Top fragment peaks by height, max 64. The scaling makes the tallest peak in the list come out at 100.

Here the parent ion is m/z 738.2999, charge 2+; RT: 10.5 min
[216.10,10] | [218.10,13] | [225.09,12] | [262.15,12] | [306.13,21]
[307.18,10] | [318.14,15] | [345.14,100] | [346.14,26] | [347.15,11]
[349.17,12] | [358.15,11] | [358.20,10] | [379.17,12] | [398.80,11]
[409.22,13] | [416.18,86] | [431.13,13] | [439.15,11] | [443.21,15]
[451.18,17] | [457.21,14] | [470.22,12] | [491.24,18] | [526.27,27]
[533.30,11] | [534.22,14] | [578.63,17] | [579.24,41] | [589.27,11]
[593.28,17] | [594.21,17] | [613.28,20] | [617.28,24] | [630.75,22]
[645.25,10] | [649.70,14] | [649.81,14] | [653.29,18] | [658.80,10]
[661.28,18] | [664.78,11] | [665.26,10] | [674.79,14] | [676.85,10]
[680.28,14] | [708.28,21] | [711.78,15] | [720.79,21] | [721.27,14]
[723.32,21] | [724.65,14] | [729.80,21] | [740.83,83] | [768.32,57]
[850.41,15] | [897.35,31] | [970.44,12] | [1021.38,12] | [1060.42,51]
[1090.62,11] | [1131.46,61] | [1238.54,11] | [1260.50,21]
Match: SQEAYEDDEFSR
Estimated confidence: firm, 99%
Share of listed intensity explained: 42%
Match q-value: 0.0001
Source protein: Protein SPP41 (SPP41, P38904)
Organism: Saccharomyces cerevisiae
Peak labels: 262.15 -> y2; 409.22 -> y3; 653.29 -> y5; 768.32 -> y6; 897.35 -> y7; 1060.42 -> y8; 1131.46 -> y9; 1260.50 -> y10; 630.75 -> y10^2; 216.10 -> b2; 345.14 -> b3; 416.18 -> b4; 579.24 -> b5; 708.28 -> b6; 680.28 -> a6

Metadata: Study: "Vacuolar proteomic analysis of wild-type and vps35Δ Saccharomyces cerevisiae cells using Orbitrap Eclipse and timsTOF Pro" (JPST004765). Source organism: Saccharomyces cerevisiae. Label-free proteomics of vacuoles isolated from wild-type and vps35Δ (retromer-deficient) Saccharomyces cerevisiae BY4741 cells harvested at stationary phase. The aim is to identify retromer cargoes that accumulate on vacuoles when retromer fails and that promote vacuolar membrane curvature linked to lipid droplet degradation. Conditions of this sample: strain: BY4741; material: isolated vacuoles; genotype: vps35 deletion; time: stationary phase. The peptides result from digestion with trypsin.